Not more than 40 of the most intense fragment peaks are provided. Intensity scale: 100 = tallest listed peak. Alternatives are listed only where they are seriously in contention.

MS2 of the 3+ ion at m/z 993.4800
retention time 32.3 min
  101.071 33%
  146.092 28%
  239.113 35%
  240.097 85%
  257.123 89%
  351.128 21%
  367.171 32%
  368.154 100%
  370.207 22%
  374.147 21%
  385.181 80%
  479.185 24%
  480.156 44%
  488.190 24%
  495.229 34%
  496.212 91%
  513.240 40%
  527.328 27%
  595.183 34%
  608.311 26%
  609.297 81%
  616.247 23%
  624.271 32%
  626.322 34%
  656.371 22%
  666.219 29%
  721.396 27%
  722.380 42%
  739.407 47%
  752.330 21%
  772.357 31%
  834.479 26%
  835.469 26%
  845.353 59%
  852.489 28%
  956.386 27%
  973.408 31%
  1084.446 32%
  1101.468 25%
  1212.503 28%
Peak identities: a1 (101.071), b2-H2O (239.113), b2-NH3 (240.097), b2 (257.123), b3-H2O (367.171), b3-NH3 (368.154), QQL internal (370.207), y3 (374.147), b3 (385.181), y4 (488.190), b4-H2O (495.229), b4-NH3 (496.212), b4 (513.240), b5-H2O (608.311), b5-NH3 (609.297), y5 (616.247), b5 (626.322), b6-H2O (721.396), b6-NH3 (722.380), b6 (739.407), b7-H2O (834.479), b7-NH3 (835.469), y7 (845.353), b7 (852.489), y8-NH3 (956.386), y8 (973.408), y9-NH3 (1084.446), y9 (1101.468), y10-NH3 (1212.503)
Interpretation: QQQQLLIQQQQQQQQQQTQQNHMS picked at isotope +1 - 90%
Modified residues: none | Share of listed intensity explained: 80% | Taxon: Homo sapiens | Observed mass: 2977.418 Da (M+1 peak) | Order not shown by the fragments: T18-Q19, H22-S24

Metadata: The sample was obtained from Homo sapiens. Conditions of this sample: strain: HEK293; material: cells; extract: total proteome; method: SILAC labelling; fraction: 11. Fragmentation technique: HCD.